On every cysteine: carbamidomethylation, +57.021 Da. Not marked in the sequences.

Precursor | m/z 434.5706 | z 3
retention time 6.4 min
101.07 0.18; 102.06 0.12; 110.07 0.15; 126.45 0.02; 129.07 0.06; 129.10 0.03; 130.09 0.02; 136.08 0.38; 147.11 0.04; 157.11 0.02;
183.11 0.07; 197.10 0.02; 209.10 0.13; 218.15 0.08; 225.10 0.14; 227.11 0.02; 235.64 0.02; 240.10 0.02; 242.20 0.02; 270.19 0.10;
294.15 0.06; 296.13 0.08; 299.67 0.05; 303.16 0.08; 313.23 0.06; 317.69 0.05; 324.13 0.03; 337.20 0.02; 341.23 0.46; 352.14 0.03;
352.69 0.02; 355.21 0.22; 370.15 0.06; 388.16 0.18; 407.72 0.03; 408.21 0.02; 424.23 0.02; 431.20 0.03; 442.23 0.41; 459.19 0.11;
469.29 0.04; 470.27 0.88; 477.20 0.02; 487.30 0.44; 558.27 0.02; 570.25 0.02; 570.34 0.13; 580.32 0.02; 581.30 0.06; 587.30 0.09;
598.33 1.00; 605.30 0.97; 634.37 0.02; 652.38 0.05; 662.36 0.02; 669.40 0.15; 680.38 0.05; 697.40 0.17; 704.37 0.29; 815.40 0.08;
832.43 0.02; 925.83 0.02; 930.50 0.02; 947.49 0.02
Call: RIAEQVYSHAK (confidence 0.99)
Chemical formula: C57H92N18O17
Monoisotopic mass: 1300.6888 Da
Protein match: Arginase (SMACR_03556, A0A8S9A3X1)
Species: Sordaria macrospora
Observed mass: 1300.690 Da
Residues whose order the peaks leave open: R1-I2, Y7-S8
Assignments:
102.06,imm E
110.07,imm H
129.10,y1-18
130.09,y1-17
136.08,imm Y
147.11,y1
197.10,int SH-28
209.10,int HA
218.15,y2
225.10,int SH
235.64,b4^2
242.20,a2
270.19,b2
294.15,y5-18^2
296.13,int SHA
299.67,b5^2
303.16,y5^2
313.23,a3
337.20,y3-18
341.23,b3
352.69,y6^2
355.21,y3
370.15,int YSH-18
388.16,int YSH
407.72,y7-18^2
408.21,y7-17^2
424.23,y4-18
470.27,b4
570.34,a5
580.32,b5-18
581.30,b5-17
587.30,y5-18
598.33,b5
605.30,y5
669.40,a6
680.38,b6-17
697.40,b6
704.37,y6
815.40,y7-17
832.43,y7
947.49,b8

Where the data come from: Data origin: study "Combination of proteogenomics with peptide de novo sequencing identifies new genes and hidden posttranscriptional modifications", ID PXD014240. Material from Sordaria macrospora was analysed. The peptides result from digestion with trypsin.